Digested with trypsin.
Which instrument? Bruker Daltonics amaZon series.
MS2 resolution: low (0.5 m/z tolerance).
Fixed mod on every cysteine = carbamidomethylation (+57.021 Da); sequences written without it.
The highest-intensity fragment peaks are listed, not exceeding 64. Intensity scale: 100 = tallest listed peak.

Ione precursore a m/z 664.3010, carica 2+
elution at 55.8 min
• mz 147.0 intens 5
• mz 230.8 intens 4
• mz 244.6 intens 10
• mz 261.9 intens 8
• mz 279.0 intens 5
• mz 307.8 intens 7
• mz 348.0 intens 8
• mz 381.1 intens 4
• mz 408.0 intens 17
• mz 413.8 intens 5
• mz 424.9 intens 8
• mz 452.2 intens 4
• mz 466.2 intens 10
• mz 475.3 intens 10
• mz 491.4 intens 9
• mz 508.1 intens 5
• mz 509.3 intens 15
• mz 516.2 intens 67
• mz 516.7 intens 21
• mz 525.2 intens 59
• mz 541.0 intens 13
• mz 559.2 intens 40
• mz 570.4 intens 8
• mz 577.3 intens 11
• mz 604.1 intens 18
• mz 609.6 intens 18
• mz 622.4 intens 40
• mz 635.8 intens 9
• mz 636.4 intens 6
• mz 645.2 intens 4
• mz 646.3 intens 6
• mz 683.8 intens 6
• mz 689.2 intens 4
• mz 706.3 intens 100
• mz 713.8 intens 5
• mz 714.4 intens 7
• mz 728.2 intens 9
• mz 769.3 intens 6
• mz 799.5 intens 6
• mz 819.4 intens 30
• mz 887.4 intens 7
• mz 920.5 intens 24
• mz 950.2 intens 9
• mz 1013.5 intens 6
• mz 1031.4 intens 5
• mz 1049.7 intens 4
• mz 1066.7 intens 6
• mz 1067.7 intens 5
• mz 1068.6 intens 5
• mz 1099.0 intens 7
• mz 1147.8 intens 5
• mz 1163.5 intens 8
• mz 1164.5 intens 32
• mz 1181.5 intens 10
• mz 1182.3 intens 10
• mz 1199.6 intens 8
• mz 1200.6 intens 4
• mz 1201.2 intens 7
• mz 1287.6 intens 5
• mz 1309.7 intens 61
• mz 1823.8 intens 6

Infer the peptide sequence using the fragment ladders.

The precursor sits at m/z 664.3010 with charge 2+, so the neutral mass is 1326.587 Da.

y ladder as read from the C-terminus, with water plus a proton (19.018) as the base:
y1 147.0: +128.0 = K/Q
y(n) 559.2: +412.2 = a gap that this step does not resolve
y(n) 706.3: +147.1 = F
y(n) 819.4: +113.1 = L/I
y(n) 920.5: +101.1 = T
y(n) 1164.5: +244.0 = possibly D + E, or F + P, or L/I + M, or M(+15.99) + P (order not shown)
Last y ion to whole peptide (MH+): 163.1 = Y

For the b series, read from the N-terminus and start from a proton (1.007):
b2 279.0: +278.0 = possibly D + Y, or F + M, or M + M(+15.99) (order not shown)
b3 408.0: +129.0 = E
b4 509.3: +101.3 = T
b5 622.4: +113.1 = L/I
b6 769.3: +146.9 = F
b(n) 1181.5: +412.2 = a gap that this step does not resolve
Delta mass, final b ion to full peptide (MH+ minus water): 128.1 = K/Q

The complement of y 1164.5 lies 114.9 from b 279.0: D

Together the steps give YDETLF[412.2 Da](K/Q), with each open stretch written as its mass. L stands for leucine or isoleucine, which have the same mass.

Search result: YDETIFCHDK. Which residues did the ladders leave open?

412.2 = C(+57.02)HD (calculated 412.117)
Peptide mass: 1326.555 Da (calculated).

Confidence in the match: near certain, 99%
Peak annotations: 147.0 (y1), 279.0 (b2), 408.0 (b3), 509.3 (b4), 516.2 (y8-H2O^2), 525.2 (y8^2), 559.2 (y4), 604.1 (b5-H2O), 622.4 (b5), 689.2 (y5-NH3), 706.3 (y5), 769.3 (b6), 819.4 (y6), 920.5 (y7), 1031.4 (y8-H2O), 1163.5 (b9-H2O), 1164.5 (y9), 1181.5 (b9)